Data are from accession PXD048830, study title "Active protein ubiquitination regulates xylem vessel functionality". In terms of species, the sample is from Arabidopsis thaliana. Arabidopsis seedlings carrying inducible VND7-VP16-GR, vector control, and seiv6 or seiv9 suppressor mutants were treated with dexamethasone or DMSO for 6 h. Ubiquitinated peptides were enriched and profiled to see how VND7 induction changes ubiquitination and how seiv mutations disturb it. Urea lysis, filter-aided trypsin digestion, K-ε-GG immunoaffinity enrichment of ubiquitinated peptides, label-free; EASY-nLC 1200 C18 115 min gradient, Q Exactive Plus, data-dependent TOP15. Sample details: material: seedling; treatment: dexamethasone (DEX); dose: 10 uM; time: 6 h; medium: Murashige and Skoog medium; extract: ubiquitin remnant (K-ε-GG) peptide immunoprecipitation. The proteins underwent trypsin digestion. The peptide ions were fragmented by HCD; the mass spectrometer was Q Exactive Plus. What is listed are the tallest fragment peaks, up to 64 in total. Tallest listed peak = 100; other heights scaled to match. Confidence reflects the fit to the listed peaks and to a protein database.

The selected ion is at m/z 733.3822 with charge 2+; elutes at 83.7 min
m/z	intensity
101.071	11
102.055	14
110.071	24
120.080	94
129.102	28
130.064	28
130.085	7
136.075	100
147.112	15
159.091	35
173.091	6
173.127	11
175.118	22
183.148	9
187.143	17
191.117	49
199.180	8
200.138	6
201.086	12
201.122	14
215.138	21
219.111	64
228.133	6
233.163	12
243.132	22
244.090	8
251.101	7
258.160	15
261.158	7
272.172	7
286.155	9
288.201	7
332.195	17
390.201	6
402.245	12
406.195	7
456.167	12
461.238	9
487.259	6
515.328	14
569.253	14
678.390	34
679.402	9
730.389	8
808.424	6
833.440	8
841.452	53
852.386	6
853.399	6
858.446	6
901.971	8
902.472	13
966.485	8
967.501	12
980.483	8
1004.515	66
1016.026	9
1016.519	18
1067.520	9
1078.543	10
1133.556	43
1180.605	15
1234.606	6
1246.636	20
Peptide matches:
* AFLEYYYLNLR selected as M+1, 0.90
Modifications: none
Molecular formula: C72H101N15O18
Monoisotopic mass: 1463.7449 Da
Matched intensity: 60%
Order not shown by the fragments: A1-F2
Interpreted peaks: immonium E = 102.055, immonium F = 120.080, immonium Y = 136.075, y1 = 175.118, a2 = 191.117, int LN-CO = 200.138, int LE-CO = 215.138, b2 = 219.111, int LN = 228.133, int FL-CO = 233.163, int LE = 243.132, int FL = 261.158, y2 = 288.201, b3 = 332.195, int FLE = 390.201, y3 = 402.245, int LEY = 406.195, b4 = 461.238, y4 = 515.328, y5 = 678.390, y6 = 841.452, y7 = 1004.515, y8 = 1133.556, y9 = 1246.636
Likely also present: WVLSFQAFPTNR (2+), giving b2 = 286.155, y4 = 487.259, y8 = 980.483, y9 = 1067.520, y10 = 1180.605